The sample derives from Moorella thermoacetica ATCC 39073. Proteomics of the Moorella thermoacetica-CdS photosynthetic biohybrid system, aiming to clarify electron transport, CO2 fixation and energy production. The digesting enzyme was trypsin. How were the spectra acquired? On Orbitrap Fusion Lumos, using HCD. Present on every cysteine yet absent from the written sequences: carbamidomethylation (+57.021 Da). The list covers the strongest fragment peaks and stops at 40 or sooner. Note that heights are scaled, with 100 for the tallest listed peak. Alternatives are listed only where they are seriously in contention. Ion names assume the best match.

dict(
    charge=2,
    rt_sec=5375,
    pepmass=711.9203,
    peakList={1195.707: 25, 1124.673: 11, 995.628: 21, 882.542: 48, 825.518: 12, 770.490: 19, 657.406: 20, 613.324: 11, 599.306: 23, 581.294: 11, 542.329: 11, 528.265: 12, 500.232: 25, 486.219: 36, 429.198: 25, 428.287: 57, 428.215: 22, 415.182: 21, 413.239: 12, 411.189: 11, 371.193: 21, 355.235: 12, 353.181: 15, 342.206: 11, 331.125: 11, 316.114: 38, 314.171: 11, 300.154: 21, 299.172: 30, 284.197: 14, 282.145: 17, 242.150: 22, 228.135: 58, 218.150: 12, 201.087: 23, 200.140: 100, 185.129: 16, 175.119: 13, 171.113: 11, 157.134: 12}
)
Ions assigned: 218.150 is y2 +AK; 428.287 is y4 +PL; 542.329 is y5 +N; 825.518 is y8 +IGL; 882.542 is y9 +G; 995.628 is y10 +L; 1124.673 is y11 +E; 1195.707 is y12 +A; 228.135 is b2 +NI; 299.172 is b3 +A; 428.215 is b4 +E; 282.145 is b3-NH3; 411.189 is b4-NH3; 581.294 is b6-NH3; 200.140 is a2; 157.134 is internal IA-CO; 171.113 is internal LG; 185.129 is internal IA; 201.087 is internal AE; 284.197 is internal LGI; 300.154 is internal ELG; 314.171 is internal IAE; 371.193 is internal AELG; 413.239 is internal ELGI
Candidates:
- NIAELGIGLNPLAK (confidence 0.99)
Monoisotopic mass: 1421.8242 Da
Precursor error: +1.3 ppm
Explained intensity: 65%
Backbone bonds with an ion: 8 of 13
Order taken from the database: N1-I2, I7-L9, P11-L12, A13-K14